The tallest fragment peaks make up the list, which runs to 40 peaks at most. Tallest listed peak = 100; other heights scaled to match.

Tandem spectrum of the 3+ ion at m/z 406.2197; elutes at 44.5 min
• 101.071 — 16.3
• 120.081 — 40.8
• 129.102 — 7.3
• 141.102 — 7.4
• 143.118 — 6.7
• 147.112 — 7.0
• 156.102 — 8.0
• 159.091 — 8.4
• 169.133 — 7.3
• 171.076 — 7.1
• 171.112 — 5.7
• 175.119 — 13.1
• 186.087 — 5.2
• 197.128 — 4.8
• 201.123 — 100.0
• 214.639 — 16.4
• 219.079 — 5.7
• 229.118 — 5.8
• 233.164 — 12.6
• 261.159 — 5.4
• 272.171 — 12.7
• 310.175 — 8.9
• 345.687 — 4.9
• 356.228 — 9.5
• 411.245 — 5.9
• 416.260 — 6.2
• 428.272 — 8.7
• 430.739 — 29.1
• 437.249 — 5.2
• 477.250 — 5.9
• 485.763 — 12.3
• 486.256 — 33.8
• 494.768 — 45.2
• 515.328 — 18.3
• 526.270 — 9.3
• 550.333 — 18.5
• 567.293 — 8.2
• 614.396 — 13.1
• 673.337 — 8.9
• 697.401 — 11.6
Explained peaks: 175.119 (y1 +R); 272.171 (y2 +P); 428.272 (y3 +R); 214.639 (y3²⁺); 345.687 (y5²⁺ +FD); 430.739 (y7²⁺ +GI); 494.768 (y8²⁺ +Q); 229.118 (b2 +DI); 411.245 (y3-NH3); 526.270 (y4-NH3); 673.337 (y5-NH3); 485.763 (y8-H2O²⁺); 486.256 (y8-NH3²⁺); 201.123 (a2); 143.118 (GI-CO internal); 171.112 (GI internal); 186.087 (QG internal); 233.164 (IF-CO internal); 261.159 (IF internal); 101.071 (immonium Q); 120.081 (immonium F)
Best hit: DIQGIFDRPR
ID confidence: 0.99
Molecular formula: C53H85N17O16; Calculated mass: 1215.6360 Da; From protein: Cytochrome P450 20A1-like (LOC116307122, A0A6P8J5B6); Measured neutral mass: 1215.637 Da; Residues whose order the peaks leave open: D1-I2, G4-I5, F6-D7

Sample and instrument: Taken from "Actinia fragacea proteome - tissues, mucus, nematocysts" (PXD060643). Taxonomy: Actinia fragacea. Enzyme: trypsin. MS used: Q Exactive HF.